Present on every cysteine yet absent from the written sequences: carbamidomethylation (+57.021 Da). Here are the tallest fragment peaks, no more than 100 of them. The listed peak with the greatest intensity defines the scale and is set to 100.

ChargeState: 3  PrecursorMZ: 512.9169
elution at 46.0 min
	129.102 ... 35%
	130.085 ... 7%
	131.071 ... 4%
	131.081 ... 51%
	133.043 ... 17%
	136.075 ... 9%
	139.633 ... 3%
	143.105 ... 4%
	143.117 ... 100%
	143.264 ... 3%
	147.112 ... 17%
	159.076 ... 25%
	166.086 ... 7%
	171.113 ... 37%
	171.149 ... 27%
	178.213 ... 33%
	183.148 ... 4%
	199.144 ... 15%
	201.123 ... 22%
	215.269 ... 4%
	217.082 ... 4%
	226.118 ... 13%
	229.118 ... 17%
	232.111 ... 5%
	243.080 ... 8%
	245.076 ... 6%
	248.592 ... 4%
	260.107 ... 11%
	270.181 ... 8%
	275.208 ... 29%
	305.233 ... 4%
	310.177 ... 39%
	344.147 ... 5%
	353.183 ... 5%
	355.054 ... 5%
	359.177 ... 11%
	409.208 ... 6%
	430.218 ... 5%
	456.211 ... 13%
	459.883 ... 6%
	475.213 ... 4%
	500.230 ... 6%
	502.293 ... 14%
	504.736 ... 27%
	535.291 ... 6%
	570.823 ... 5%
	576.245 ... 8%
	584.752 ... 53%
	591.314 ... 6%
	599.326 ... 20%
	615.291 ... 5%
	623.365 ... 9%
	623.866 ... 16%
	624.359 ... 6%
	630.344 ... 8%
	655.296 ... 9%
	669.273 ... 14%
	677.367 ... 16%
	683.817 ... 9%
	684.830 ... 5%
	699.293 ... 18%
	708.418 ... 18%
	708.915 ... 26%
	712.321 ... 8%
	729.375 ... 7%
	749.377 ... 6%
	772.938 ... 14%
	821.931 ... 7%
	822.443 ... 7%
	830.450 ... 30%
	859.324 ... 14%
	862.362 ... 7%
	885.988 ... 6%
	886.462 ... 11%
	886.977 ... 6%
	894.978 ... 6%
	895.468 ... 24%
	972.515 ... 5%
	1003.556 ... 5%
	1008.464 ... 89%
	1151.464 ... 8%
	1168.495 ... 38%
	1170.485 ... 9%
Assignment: AVVVCPK(gg)DEDYK
Chance of being right: 0.99
Modified residues: a diglycine remnant of ubiquitin on K7 | Formula: C66H105N17O23S | Monoisotopic mass: 1535.7290 Da | Intensity explained: 45% | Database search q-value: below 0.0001 | Organism: Homo sapiens | Measured neutral mass: 1535.729 Da | Residues the ladder does not order: A1-V2, D8-D10
Fragment ions: 147.112 y1 | 310.177 y2 | 669.273 y5 | 456.211 y6 2+ | 1008.464 y7 | 504.736 y7 2+ | 1168.495 y8 | 584.752 y8 2+ | 683.817 y10 2+ | 171.113 b2 | 270.181 b3 | 129.102 y1-H2O | 130.085 y1-NH3 | 1151.464 y8-NH3 | 143.117 a2 | 359.177 int. VVC | 500.230 int. CPK(gg) | 699.293 int. PK(gg)DED | 862.362 int. PK(gg)DEDY | 133.043 immonium C(cam) | 136.075 immonium Y

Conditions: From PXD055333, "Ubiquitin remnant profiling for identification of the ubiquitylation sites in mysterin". Organism of origin: Homo sapiens. Sample conditions: strain: HEK293T; material: cells; genotype: mysterin wild type overexpression; extract: K-ε-GG ubiquitin remnant peptide enrichment. The sample was digested using trypsin. Spectra were acquired by HCD fragmentation; the instrument was Orbitrap Fusion Lumos.